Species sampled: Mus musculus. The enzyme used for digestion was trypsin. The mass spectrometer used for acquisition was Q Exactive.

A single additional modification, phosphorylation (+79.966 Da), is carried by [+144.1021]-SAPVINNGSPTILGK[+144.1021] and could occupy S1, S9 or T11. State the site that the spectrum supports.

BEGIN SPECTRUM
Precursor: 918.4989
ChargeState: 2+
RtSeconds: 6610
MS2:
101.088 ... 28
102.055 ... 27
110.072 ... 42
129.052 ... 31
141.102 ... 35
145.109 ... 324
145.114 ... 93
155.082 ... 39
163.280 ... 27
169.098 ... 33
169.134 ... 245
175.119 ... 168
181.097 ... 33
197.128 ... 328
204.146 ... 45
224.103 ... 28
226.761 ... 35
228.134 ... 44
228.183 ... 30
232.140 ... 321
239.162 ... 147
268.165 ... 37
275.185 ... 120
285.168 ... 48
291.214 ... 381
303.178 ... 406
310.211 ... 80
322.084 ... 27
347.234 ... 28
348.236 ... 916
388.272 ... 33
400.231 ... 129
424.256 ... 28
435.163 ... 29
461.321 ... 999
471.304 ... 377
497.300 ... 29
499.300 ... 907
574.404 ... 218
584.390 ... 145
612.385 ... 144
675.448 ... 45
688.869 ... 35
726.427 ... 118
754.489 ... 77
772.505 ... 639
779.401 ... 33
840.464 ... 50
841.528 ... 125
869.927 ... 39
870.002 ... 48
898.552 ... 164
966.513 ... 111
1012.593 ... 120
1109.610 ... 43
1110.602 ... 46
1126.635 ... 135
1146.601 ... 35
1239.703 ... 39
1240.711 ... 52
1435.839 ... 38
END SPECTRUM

It is S9, and not T11, that fits y5 at 675.448 and y6 at 772.505. The assignment to S9 agrees with b1 at 232.140, b2 at 303.178 and b4 at 499.300, while the assignment to S1 does not. S9 bears the modification, and the peptide is [+144.1021]-SAPVINNGS[+79.9663]PTILGK[+144.1021].

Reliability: near certain, 99%
Interpreted peaks:
m/z 291.21: y1
m/z 348.24: y2
m/z 461.32: y3
m/z 574.40: y4
m/z 675.45: y5
m/z 772.51: y6
m/z 232.14: b1
m/z 303.18: b2
m/z 400.23: b3
m/z 499.30: b4
m/z 612.39: b5
m/z 726.43: b6
m/z 840.46: b7
m/z 754.49: y6-H2O
m/z 841.53: y7-H3PO4
m/z 898.55: y8-H3PO4
m/z 1012.59: y9-H3PO4
m/z 1126.64: y10-H3PO4
m/z 1435.84: y13-H3PO4
m/z 285.17: b2-H2O
m/z 966.51: b9-H3PO4
m/z 204.15: a1
m/z 275.19: a2
m/z 471.30: a4
m/z 584.39: a5
m/z 141.10: int. AP-CO
m/z 169.10: int. AP
m/z 169.13: int. PV-CO
m/z 197.13: int. PV
m/z 228.13: int. IN
m/z 268.17: int. APV
m/z 310.21: int. PVI
m/z 424.26: int. PVIN
m/z 145.11: tag ion